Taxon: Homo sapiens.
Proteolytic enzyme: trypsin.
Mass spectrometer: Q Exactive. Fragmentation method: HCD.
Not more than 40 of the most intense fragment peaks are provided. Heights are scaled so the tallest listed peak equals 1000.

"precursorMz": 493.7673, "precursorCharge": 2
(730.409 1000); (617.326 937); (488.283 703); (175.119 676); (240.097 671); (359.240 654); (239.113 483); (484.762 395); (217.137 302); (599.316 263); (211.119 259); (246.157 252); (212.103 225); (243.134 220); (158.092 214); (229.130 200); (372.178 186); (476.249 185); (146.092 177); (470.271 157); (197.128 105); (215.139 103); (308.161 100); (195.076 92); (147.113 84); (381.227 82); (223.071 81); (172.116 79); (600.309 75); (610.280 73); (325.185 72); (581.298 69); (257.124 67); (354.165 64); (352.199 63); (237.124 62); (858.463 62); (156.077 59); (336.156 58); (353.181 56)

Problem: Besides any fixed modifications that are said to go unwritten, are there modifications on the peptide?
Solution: No, none.

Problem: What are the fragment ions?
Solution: 175.119 [y(1) +R], 246.157 [y(2) +A], 359.240 [y(3) +L], 488.283 [y(4) +E], 617.326 [y(5) +E], 730.409 [y(6) +L], 858.463 [y(7) +Q], 257.124 [b(2) +QQ], 158.092 [y(1)-NH3], 470.271 [y(4)-H2O], 599.316 [y(5)-H2O], 239.113 [b(2)-H2O], 240.097 [b(2)-NH3], 352.199 [b(3)-H2O], 353.181 [b(3)-NH3], 610.280 [b(5)-H2O], 229.130 [a(2)], 484.762 [precursor-H2O++], 215.139 [LE-CO internal], 243.134 [LE internal], 354.165 [LEE-H2O internal], 372.178 [LEE internal]

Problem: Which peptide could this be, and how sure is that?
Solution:
1. QQLEELAR [0.99]